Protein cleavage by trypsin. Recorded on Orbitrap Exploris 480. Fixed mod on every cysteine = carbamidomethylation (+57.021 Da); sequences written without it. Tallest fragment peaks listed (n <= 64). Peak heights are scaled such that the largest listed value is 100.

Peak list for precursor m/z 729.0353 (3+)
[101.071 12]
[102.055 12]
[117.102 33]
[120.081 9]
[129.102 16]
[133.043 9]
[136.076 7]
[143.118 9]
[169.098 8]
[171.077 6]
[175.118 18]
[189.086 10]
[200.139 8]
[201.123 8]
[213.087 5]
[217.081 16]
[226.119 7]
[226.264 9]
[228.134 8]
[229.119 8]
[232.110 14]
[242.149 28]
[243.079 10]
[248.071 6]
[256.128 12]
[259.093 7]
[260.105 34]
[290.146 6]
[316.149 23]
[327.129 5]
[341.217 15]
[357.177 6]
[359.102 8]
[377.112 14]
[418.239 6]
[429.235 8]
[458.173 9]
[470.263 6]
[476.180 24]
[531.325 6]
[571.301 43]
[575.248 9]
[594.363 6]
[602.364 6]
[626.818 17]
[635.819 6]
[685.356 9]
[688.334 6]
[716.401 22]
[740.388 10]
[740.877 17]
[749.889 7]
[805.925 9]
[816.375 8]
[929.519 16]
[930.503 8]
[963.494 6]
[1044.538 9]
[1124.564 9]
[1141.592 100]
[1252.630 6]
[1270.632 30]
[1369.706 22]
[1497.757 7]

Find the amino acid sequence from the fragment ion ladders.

For the precursor at m/z 729.0353 in charge state 3+, the neutral mass is 2184.084 Da.

The y ions, taken from the C-terminus, build up from water plus a proton (19.018):
y1 175.118: +156.100 = R
y2 290.146: +115.028 = D
y3 418.239: +128.093 = K
y4 531.325: +113.086 = L/I
y5 602.364: +71.039 = A
y6 716.401: +114.037 = N
y8 929.519: +213.118 = possibly G + R, or N + V
y9 1044.538: +115.019 = D
y10 1141.592: +97.054 = P
y11 1270.632: +129.040 = E
y12 1369.706: +99.074 = V
y13 1497.757: +128.051 = Q
Gap from the last y ion to MH+: 687.33 = a stretch of undetermined residues

b ions in order from the N-terminus, measured from a proton (1.007):
b2 260.105: +259.098 = possibly C(+57.02) + V, or M + Q
b4 476.180: +216.075 = possibly D + T, or E + S
b5 575.248: +99.068 = V
b6 688.334: +113.086 = L/I

Sequence with mass gaps: <gap 259.098><gap 216.075>VLQVEPD<gap 213.118>NALKDR. Each L may be isoleucine.

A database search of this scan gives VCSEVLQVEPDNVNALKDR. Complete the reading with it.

Gap 259.098 -> VC[+57.0215] (259.099)
Gap 216.075 -> SE (216.075)
Gap 213.118 -> NV (213.111)
The whole peptide comes to 2184.084 Da, against 2184.084 measured.

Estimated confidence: 99%
Labelled peaks: y(10)+ at 1141.592, y(10)++ at 571.301, b(2)+ at 260.105, y(11)+ at 1270.632, internal LQ at 242.149, b(4)+ at 476.180, internal SEV at 316.149, y(6)+ at 716.401, y(12)+ at 1369.706, y(1)+ at 175.118, y(11)-H2O++ at 626.818, y(13)-NH3++ at 740.877, y(8)+ at 929.519, internal SE at 217.081, internal VLQ at 341.217, internal CSE at 377.112, a(2)+ at 232.110, immonium E at 102.055, immonium Q at 101.071, y(13)-H2O++ at 740.388, internal SE-CO at 189.086, y(10)-NH3+ at 1124.564, y(12)++ at 685.356, b(4)-H2O+ at 458.173, b(5)+ at 575.248, y(14)++ at 805.925, y(9)+ at 1044.538, immonium C(cam) at 133.043, internal QV-CO at 200.139, internal CSE-H2O at 359.102, internal QV at 228.134, internal SEVL at 429.235, internal EV at 229.119, internal EV-CO at 201.123, y(13)+ at 1497.757, y(11)-H2O+ at 1252.630, b(6)+ at 688.334, internal CS at 248.071, y(17)++ at 963.494, internal QVE at 357.177, y(2)+ at 290.146, y(5)+ at 602.364, y(4)+ at 531.325, y(3)+ at 418.239, internal EVLQ at 470.263, y(11)++ at 635.819, internal PDN at 327.129, internal PD at 213.087